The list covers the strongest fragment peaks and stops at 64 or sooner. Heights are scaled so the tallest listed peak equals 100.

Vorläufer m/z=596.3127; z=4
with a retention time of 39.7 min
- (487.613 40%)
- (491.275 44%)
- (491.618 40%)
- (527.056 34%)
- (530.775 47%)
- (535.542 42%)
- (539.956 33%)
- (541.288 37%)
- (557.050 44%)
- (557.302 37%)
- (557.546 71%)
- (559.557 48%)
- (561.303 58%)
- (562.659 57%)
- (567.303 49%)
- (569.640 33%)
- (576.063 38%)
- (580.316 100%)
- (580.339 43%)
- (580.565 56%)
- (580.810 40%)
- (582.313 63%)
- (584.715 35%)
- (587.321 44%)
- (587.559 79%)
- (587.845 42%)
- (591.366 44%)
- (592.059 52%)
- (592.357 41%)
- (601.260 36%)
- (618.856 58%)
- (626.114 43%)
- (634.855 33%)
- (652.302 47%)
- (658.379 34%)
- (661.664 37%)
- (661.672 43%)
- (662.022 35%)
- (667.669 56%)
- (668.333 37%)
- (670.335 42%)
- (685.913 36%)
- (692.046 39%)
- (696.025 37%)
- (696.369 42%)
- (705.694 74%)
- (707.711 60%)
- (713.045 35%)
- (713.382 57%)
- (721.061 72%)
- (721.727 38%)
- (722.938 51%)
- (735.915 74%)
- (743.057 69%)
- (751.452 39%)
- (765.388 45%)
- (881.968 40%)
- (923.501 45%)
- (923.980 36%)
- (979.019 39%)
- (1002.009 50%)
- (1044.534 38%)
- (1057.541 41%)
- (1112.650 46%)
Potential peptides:
1) GTSYKDLM(+15.99)PHDLARAALSGLLH [90%]
Modified residues: oxidation on M8; Explained intensity: 27%; Protein match: Trifunctional enzyme subunit beta, mitochondrial (Hadhb, Q99JY0); Location: 69-90
Fragment matches: y12^2 618.856, y14^2 +PH 735.915, y15^3 +M(+15.99) 539.956, y17^2 +DL 923.501, y19^3 +YK 713.045, b6 652.302, b7 +L 765.388, b19^3 667.669, b20^2 +L 1057.541, b21^3 +L 743.057, y18-NH3^2 979.019, parent-CH4SO^4 580.316, parent-NH3^4 592.059, parent-CH4SO^4 iso1 580.565, y19^3 iso1 713.382

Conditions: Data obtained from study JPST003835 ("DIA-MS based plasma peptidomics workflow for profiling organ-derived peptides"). Species sampled: Mus musculus. Recorded for this sample: material: liver; extract: endogenous peptide extract. Take into account that no protease digestion was applied to these peptides. For these measurements the instrument was timsTOF HT.